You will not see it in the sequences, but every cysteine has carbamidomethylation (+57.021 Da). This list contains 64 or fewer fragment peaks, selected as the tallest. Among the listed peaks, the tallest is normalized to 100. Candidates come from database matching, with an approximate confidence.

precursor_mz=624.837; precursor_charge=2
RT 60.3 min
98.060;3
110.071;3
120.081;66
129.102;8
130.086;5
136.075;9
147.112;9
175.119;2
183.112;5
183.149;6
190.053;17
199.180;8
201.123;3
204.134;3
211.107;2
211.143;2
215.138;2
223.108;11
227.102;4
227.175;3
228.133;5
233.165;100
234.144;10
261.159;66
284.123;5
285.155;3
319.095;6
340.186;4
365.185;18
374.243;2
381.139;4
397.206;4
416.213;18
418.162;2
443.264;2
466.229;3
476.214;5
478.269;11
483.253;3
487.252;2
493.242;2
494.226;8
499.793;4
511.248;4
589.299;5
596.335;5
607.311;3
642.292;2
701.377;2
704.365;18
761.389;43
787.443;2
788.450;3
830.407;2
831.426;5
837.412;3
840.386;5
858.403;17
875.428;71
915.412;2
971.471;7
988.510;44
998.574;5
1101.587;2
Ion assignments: y1 at 147.112, y2 at 234.144, y3 at 365.185, y4 at 478.269, y5 at 607.311, y6 at 704.365, y7 at 761.389, y8 at 875.428, y9 at 988.510, y10 at 1101.587, b2 at 261.159, b3 at 374.243, y1-H2O at 129.102, y1-NH3 at 130.086, y5-H2O at 589.299, y8-NH3 at 858.403, a2 at 233.165, internal LI-CO at 199.180, internal PE at 227.102, internal LI at 227.175, internal IN at 228.133, internal GPE at 284.123, internal ING at 285.155, internal PEI at 340.186, internal GPEI at 397.206, F immonium at 120.081
Best candidate: FLINGPEIMSK
Est. probability: 99%
Mods: none
Formula: C57H93N13O16S
Calculated mass: 1247.6584 Da
Bonds covered: 10 of 10
Measured neutral mass: 1247.659 Da
Peptide ends: one end was not made by the enzyme

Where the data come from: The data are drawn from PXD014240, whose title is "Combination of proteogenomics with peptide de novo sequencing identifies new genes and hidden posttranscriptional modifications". Biological source: Sordaria macrospora. Proteolytic enzyme: trypsin.